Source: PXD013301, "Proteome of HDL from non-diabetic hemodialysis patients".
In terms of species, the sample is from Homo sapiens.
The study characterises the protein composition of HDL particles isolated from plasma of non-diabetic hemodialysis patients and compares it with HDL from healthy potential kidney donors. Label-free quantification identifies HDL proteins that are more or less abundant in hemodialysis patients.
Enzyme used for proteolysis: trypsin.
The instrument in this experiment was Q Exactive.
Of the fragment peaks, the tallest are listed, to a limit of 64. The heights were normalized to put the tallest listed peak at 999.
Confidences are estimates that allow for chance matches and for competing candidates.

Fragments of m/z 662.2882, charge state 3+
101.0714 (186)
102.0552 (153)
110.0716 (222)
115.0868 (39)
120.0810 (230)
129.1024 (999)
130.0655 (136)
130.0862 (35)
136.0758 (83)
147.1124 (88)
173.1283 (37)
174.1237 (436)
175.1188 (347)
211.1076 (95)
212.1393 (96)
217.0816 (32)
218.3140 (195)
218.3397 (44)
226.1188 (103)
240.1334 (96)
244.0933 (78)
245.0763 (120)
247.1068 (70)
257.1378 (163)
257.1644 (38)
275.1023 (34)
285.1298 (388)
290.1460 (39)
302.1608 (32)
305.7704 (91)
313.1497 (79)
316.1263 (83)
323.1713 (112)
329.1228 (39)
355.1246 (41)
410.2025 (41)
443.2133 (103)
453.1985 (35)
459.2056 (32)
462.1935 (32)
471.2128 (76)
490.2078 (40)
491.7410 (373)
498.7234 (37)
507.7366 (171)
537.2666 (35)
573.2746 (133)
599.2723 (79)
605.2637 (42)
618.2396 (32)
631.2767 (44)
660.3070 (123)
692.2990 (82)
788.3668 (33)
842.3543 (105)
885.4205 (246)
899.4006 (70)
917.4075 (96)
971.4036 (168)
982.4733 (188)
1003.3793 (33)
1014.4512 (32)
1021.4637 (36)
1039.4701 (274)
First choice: no confident match
Measured neutral mass: 1983.843 Da